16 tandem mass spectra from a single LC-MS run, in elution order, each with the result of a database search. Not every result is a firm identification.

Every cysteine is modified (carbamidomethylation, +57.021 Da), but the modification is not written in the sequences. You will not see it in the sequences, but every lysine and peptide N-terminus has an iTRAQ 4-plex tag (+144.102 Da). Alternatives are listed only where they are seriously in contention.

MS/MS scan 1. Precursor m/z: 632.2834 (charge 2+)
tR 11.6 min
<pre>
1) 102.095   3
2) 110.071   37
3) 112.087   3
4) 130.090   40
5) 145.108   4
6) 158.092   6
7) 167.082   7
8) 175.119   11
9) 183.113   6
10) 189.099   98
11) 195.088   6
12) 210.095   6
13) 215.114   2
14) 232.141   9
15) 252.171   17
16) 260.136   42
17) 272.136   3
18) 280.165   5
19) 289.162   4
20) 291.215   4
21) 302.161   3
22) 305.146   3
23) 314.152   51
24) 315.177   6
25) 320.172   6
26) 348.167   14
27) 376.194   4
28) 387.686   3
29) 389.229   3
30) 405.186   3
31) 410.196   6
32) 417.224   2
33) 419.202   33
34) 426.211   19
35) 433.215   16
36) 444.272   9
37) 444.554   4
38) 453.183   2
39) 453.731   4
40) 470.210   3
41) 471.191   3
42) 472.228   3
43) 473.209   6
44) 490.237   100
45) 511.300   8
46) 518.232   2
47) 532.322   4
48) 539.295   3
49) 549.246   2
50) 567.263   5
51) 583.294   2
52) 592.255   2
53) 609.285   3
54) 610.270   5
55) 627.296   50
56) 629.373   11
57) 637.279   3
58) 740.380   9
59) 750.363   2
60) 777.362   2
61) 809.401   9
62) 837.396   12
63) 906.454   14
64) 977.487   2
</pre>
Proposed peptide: SGGGPGCGGGSGGR [65%]
Explained peaks: 175.12 = y(1); 376.19 = y(4); 433.22 = y(5); 490.24 = y(6); 232.14 = b(1); 289.16 = b(2); 158.09 = y(1)-NH3; 215.11 = y(2)-NH3; 272.14 = y(3)-NH3; 472.23 = y(6)-H2O; 473.21 = y(6)-NH3; 112.09 = imm. R-NH3; 145.11 = cleaved tag

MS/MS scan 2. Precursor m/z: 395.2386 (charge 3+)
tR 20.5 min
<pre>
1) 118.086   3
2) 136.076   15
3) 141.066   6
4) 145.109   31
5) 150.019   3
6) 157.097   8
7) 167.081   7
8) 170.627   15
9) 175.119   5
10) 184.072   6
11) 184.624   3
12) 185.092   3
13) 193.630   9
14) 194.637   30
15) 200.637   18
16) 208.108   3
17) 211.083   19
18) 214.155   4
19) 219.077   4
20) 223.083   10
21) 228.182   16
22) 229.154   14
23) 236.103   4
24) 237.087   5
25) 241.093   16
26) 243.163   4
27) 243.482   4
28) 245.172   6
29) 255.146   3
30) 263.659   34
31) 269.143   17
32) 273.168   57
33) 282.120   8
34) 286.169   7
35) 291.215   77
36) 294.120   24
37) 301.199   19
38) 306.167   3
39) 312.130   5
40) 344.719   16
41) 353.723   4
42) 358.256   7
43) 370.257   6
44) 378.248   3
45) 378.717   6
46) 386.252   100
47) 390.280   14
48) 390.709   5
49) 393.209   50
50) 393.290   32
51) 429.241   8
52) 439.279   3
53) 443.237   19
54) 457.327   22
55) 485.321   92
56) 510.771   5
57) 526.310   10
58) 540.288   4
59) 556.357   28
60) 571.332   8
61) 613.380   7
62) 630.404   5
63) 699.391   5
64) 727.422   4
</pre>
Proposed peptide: QLAVAHEK [50%]
Explained peaks: 291.22 = y(1); 727.42 = y(5); 273.17 = b(1); 386.25 = b(2); 556.36 = b(4); 540.29 = y(3)-NH3; 306.17 = y(4)-NH3++; 439.28 = b(3)-H2O; 245.17 = a(1); 358.26 = a(2); 145.11 = cleaved tag

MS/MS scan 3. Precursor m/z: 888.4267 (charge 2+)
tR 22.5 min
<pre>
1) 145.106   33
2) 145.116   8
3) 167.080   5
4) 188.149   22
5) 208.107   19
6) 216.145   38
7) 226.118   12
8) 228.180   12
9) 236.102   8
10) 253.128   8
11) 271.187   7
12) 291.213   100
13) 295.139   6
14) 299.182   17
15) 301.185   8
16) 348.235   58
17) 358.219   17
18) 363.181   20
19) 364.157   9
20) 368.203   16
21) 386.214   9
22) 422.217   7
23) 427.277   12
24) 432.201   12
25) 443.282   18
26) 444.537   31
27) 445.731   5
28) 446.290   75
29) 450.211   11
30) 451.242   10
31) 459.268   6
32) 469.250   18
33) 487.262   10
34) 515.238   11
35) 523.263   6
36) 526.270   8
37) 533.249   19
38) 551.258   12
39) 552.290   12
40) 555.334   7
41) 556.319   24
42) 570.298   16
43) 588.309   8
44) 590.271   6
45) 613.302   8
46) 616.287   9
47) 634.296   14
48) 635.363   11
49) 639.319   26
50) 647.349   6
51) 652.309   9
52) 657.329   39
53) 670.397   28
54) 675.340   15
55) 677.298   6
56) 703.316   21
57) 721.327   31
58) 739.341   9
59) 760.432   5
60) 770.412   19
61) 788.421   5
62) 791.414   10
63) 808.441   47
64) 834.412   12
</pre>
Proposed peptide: AM(ox)STTSISS(ph)PQPGK [70%] or AM(ox)STTSIS(ph)SPQPGK [25%]
Explained peaks (top candidate): 291.21 = y(1); 348.24 = y(2); 670.40 = y(5); 613.30 = y(10)++; 216.15 = b(1); 363.18 = b(2); 450.21 = b(3); 551.26 = b(4); 652.31 = b(5); 739.34 = b(6); 427.28 = y(3)-H2O; 555.33 = y(4)-H2O; 556.32 = y(4)-NH3; 299.18 = b(2)-CH4SO; 386.21 = b(3)-CH4SO; 432.20 = b(3)-H2O; 487.26 = b(4)-CH4SO; 533.25 = b(4)-H2O; 588.31 = b(5)-CH4SO; 634.30 = b(5)-H2O; 675.34 = b(6)-CH4SO; 721.33 = b(6)-H2O; 788.42 = b(7)-CH4SO; 834.41 = b(7)-H2O; 188.15 = a(1); 422.22 = a(3); 523.26 = a(4)

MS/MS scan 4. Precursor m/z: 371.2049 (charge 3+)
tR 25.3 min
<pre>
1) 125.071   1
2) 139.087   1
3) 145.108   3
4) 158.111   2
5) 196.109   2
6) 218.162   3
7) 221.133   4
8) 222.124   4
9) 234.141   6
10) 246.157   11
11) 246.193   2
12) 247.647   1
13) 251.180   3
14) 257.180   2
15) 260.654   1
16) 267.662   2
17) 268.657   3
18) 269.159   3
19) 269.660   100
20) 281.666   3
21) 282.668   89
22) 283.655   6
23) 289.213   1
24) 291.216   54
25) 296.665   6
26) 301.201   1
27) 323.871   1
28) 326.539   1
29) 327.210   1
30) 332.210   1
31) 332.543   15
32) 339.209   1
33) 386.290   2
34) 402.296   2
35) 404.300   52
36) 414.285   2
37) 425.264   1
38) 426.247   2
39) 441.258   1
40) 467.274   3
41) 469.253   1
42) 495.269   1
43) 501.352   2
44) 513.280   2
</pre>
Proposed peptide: TPT(ph)SPIK [80%] or TPTS(ph)PLK [10%] or TPT(ph)SPLK [5%]
Explained peaks (top candidate): 291.22 = y(1); 404.30 = y(2); 501.35 = y(3); 251.18 = y(3)++; 246.16 = b(1); 386.29 = y(2)-H2O; 426.25 = b(3)-H3PO4; 513.28 = b(4)-H3PO4; 218.16 = a(1); 145.11 = cleaved tag

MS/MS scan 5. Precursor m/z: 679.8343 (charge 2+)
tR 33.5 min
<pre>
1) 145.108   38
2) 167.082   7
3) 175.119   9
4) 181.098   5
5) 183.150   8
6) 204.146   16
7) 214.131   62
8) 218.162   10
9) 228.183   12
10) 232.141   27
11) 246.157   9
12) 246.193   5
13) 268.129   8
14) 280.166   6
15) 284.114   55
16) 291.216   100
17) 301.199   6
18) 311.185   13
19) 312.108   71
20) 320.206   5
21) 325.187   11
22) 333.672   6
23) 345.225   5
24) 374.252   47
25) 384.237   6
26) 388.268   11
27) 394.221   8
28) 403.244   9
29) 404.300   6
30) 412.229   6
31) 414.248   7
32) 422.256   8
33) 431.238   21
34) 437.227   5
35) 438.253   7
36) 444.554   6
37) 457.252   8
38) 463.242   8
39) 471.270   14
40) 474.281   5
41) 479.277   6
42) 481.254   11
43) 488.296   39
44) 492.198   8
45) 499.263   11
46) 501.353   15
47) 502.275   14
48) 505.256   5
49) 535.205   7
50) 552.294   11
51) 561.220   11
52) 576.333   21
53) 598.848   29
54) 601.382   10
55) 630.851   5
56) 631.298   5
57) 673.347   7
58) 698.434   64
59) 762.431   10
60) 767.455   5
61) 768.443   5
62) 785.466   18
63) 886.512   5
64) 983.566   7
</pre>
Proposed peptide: S(ph)PTSPLNM(ox)K [98%]
Chemical formula: C49[13C]6H96N13[15N]2O20PS
Monoisotopic mass: 1357.6556 Da
Matched intensity: 53%
Backbone bonds with an ion: 5 of 8
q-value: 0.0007
Explained peaks: 291.22 = y(1); 438.25 = y(2); 552.29 = y(3); 762.43 = y(5); 312.11 = b(1); 374.25 = y(2)-CH4SO; 488.30 = y(3)-CH4SO; 601.38 = y(4)-CH4SO; 698.43 = y(5)-CH4SO; 785.47 = y(6)-CH4SO; 886.51 = y(7)-CH4SO; 983.57 = y(8)-CH4SO; 311.19 = b(2)-H3PO4; 412.23 = b(3)-H3PO4; 492.20 = b(3)-H2O; 499.26 = b(4)-H3PO4; 284.11 = a(1); 630.85 = prec-H3PO4++; 325.19 = internal PLN; 145.11 = cleaved tag

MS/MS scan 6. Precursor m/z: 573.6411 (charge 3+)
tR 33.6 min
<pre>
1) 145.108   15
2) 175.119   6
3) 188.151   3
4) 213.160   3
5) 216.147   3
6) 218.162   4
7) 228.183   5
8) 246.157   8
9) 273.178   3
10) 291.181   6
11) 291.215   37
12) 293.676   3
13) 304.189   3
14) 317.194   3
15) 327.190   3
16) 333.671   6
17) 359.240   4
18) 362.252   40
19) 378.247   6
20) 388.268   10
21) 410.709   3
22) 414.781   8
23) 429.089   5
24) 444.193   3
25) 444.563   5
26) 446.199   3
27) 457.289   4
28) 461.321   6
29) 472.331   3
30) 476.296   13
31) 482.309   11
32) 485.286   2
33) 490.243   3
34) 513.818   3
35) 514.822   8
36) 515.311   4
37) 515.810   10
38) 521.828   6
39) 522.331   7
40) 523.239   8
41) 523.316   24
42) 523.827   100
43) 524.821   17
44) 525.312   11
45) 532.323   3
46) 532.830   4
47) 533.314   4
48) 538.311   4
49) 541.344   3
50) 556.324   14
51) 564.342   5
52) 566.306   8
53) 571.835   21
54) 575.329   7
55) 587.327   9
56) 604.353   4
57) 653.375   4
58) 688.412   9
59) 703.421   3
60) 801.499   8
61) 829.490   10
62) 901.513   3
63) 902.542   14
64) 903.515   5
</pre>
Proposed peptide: VQTT(ph)PPPAVQGQK [85%] or VQT(ph)TPPPAVQGQK [15%]
Chemical formula: C67[13C]6H124N19[15N]2O24P
Monoisotopic mass: 1717.9008 Da
Matched intensity: 18%
Backbone bonds with an ion: 5 of 12
Explained peaks (top candidate): 291.22 = y(1); 476.30 = y(3); 604.35 = y(4); 703.42 = y(5); 533.31 = y(9)++; 587.33 = y(4)-NH3; 556.32 = b(4)-H3PO4; 653.38 = b(5)-H3PO4; 145.11 = cleaved tag

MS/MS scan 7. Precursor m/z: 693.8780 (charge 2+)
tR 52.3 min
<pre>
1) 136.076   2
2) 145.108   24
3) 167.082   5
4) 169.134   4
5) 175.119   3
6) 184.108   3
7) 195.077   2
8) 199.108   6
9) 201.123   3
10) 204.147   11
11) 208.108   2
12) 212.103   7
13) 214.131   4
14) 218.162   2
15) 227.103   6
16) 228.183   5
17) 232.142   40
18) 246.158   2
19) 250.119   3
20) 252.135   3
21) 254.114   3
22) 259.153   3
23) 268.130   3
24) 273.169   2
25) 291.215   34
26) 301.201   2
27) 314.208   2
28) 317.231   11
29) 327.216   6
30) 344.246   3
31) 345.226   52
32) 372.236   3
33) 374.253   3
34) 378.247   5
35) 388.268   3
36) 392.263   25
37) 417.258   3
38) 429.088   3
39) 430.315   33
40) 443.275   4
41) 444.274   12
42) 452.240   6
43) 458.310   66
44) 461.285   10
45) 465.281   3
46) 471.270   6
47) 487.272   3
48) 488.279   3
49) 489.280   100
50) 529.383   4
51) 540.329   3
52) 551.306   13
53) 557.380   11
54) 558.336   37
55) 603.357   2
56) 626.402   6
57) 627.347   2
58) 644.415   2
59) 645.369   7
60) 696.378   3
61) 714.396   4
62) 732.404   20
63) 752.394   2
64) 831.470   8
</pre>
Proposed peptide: SLLVSSPS(ph)TK [90%]
Chemical formula: C52[13C]6H104N13[15N]2O21P
Monoisotopic mass: 1385.7411 Da
Matched intensity: 61%
Backbone bonds with an ion: 7 of 9
Explained peaks: 291.22 = y(1); 392.26 = y(2); 232.14 = b(1); 345.23 = b(2); 458.31 = b(3); 557.38 = b(4); 644.42 = b(5); 374.25 = y(2)-H2O; 461.29 = y(3)-H3PO4; 558.34 = y(4)-H3PO4; 645.37 = y(5)-H3PO4; 732.40 = y(6)-H3PO4; 831.47 = y(7)-H3PO4; 327.22 = b(2)-H2O; 626.40 = b(5)-H2O; 204.15 = a(1); 317.23 = a(2); 430.32 = a(3); 529.38 = a(4); 145.11 = cleaved tag

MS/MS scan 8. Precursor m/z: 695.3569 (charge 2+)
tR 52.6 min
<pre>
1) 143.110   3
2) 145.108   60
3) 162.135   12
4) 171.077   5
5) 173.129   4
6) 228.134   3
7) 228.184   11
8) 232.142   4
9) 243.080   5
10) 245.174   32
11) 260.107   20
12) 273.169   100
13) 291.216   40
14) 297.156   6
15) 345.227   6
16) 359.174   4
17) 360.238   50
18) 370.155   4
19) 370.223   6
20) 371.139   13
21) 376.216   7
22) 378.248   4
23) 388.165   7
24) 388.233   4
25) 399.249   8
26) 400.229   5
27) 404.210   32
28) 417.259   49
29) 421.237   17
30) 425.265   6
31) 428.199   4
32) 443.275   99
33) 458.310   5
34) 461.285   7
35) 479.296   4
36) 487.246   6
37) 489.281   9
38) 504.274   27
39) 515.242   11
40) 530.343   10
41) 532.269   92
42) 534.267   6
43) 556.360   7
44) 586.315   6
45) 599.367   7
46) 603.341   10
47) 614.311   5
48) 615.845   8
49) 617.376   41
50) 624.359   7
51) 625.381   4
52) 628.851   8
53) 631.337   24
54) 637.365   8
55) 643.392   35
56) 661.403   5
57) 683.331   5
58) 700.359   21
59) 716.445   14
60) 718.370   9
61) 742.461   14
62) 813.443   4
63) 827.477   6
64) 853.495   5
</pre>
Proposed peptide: QMQVSLTS(ph)K [55%] or QMQVS(ph)LTSK [35%] or QMQVSLT(ph)SK [10%]
Explained peaks (top candidate): 291.22 = y(1); 273.17 = b(1); 404.21 = b(2); 532.27 = b(3); 631.34 = b(4); 718.37 = b(5); 360.24 = y(2)-H3PO4; 461.29 = y(3)-H3PO4; 661.40 = y(5)-H3PO4; 515.24 = b(3)-NH3; 614.31 = b(4)-NH3; 700.36 = b(5)-H2O; 813.44 = b(6)-H2O; 245.17 = a(1); 376.22 = a(2); 504.27 = a(3); 603.34 = a(4); 228.13 = internal QV; 260.11 = internal MQ; 359.17 = internal MQV; 145.11 = cleaved tag

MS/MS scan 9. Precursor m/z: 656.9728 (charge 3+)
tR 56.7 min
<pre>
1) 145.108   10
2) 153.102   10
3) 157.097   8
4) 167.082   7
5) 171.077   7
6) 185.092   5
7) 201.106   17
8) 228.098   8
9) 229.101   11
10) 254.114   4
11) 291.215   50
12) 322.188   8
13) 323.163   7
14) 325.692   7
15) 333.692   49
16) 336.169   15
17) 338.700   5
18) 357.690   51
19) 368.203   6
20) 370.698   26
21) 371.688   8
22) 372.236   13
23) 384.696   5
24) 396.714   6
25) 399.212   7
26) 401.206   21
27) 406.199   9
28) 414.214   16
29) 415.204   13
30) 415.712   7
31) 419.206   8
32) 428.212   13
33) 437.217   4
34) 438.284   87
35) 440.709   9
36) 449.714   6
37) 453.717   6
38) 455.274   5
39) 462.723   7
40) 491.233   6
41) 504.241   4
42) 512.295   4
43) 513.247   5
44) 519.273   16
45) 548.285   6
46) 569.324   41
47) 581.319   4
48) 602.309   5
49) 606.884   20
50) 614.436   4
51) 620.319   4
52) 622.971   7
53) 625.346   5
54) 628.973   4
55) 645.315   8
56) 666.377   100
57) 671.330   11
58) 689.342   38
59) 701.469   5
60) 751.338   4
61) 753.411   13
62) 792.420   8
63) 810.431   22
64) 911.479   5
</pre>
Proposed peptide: VQM(ox)TS(ph)PSSTGSPMFK [90%]
Chemical formula: C75[13C]6H134N19[15N]2O29PS2
Monoisotopic mass: 1967.8977 Da
Matched intensity: 58%
Backbone bonds with an ion: 10 of 14
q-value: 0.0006
Explained peaks: 291.22 = y(1); 438.28 = y(2); 569.32 = y(3); 666.38 = y(4); 333.69 = y(4)++; 753.41 = y(5); 810.43 = y(6); 911.48 = y(7); 372.24 = b(2); 519.27 = b(3); 620.32 = b(4); 368.20 = y(5)-H2O++; 792.42 = y(6)-H2O; 396.71 = y(6)-H2O++; 455.27 = b(3)-CH4SO; 602.31 = b(4)-H2O; 689.34 = b(5)-H3PO4; 157.10 = internal PS-CO; 167.08 = internal PS-H2O; 185.09 = internal PS; 201.11 = internal PM-CO; 229.10 = internal PM; 145.11 = cleaved tag

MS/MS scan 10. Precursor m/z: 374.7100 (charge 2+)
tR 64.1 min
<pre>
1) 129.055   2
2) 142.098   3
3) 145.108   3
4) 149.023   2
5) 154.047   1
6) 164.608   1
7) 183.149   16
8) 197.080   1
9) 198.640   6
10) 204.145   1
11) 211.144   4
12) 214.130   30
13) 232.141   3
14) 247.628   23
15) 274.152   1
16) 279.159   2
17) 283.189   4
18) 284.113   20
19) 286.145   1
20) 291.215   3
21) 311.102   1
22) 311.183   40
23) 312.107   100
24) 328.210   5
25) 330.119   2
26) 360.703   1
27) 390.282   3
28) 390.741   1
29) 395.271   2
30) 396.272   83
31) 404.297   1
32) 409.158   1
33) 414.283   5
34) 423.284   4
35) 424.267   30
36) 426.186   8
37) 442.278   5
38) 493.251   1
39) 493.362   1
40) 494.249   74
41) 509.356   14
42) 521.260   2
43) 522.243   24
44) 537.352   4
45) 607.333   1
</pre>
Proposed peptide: unidentified

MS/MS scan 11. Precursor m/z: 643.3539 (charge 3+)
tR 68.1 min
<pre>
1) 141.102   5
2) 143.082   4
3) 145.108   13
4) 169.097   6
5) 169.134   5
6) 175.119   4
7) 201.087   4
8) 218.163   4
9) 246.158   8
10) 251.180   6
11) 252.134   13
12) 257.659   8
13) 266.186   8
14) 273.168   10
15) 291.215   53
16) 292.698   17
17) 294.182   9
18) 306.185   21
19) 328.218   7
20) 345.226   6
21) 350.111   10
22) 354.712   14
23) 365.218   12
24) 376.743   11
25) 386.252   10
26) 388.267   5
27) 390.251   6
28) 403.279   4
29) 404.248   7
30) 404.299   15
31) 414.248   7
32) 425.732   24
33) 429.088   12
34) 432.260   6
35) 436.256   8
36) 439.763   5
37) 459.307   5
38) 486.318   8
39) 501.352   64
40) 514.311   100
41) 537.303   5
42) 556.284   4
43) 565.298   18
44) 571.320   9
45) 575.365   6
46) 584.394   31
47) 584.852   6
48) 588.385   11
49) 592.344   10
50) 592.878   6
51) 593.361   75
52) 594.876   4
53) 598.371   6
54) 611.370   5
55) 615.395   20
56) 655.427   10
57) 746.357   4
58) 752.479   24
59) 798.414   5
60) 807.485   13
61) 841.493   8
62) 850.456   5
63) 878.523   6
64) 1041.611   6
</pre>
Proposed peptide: unknown

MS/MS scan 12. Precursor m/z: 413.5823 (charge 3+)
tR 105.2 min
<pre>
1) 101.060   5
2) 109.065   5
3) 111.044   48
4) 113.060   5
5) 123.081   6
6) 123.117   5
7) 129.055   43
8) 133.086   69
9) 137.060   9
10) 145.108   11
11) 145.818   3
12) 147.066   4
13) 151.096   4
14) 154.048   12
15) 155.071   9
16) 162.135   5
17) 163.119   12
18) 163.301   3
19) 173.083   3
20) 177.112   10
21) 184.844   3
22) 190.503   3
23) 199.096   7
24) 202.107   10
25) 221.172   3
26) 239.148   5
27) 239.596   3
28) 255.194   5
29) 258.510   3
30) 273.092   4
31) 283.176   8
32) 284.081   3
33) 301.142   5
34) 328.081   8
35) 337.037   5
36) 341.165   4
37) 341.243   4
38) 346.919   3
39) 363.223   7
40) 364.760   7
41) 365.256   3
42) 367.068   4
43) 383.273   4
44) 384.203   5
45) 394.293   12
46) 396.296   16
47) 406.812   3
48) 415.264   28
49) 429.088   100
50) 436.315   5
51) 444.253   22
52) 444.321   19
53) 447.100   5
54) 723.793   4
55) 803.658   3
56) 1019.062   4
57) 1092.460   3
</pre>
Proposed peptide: unassigned

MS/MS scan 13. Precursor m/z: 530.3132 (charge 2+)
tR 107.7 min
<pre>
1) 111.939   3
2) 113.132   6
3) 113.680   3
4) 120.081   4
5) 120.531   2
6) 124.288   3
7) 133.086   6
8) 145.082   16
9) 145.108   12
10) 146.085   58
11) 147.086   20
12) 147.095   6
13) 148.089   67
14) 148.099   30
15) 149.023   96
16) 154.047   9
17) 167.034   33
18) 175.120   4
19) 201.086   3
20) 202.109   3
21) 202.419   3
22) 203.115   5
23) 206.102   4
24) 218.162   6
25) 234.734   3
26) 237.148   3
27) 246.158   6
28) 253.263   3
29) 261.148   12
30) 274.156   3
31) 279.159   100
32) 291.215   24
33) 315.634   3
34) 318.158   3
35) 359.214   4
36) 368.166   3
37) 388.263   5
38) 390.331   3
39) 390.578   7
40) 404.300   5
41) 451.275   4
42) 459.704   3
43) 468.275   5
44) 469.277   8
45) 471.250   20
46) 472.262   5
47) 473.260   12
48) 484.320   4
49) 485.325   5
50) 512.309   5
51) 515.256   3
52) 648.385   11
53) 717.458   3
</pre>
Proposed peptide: none found

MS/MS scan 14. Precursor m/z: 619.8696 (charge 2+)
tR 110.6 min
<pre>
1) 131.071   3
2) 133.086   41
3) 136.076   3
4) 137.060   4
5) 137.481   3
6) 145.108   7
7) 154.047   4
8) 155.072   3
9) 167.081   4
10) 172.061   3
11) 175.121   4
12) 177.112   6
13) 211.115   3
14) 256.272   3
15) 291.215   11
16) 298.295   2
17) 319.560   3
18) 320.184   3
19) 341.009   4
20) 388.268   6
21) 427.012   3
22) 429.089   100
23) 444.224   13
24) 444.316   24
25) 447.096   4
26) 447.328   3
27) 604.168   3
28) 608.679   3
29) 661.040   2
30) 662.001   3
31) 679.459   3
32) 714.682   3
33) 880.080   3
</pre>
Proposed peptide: no confident match

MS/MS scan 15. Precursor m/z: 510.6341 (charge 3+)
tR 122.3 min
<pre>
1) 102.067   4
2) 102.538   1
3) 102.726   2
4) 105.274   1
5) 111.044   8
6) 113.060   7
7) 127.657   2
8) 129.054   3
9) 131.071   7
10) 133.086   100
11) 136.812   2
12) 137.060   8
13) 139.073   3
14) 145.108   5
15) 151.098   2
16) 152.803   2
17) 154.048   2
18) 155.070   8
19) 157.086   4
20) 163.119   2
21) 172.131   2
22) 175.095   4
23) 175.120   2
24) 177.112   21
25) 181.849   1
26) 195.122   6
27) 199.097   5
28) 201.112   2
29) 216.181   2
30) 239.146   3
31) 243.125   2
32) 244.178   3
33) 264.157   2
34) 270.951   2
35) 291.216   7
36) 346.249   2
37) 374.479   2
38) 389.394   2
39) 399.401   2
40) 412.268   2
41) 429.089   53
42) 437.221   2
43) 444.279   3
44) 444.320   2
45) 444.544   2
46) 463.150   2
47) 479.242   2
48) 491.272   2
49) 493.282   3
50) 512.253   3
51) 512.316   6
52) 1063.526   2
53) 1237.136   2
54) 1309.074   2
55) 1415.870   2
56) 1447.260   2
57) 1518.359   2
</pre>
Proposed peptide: no reliable match

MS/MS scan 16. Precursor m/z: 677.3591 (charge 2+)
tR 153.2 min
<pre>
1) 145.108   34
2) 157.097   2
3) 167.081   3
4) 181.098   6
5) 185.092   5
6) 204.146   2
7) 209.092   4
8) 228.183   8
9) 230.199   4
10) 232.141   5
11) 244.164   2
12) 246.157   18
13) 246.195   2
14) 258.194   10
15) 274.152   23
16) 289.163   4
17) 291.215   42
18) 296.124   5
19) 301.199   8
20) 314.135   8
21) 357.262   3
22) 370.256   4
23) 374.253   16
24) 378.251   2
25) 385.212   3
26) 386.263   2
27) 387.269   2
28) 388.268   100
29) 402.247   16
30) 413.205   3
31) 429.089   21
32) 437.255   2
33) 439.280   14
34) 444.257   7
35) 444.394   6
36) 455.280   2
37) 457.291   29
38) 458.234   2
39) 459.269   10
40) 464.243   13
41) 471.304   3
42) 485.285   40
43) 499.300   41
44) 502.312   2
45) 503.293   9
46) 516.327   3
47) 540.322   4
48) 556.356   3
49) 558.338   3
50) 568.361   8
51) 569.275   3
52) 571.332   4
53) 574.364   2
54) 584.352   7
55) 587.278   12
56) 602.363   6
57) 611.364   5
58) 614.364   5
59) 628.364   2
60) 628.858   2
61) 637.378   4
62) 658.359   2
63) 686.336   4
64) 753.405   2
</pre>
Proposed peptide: no peptide assigned

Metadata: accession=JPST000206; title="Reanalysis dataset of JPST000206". Sample from Homo sapiens. Conditions of this sample: strain: HCT116; material: cells; extract: IMAC phosphopeptide enrichment; itraq mix: metastatic clone (116, 117) and non-metastatic parent clone (114, 115). Digested with trypsin. Measured on LTQ Orbitrap Velos.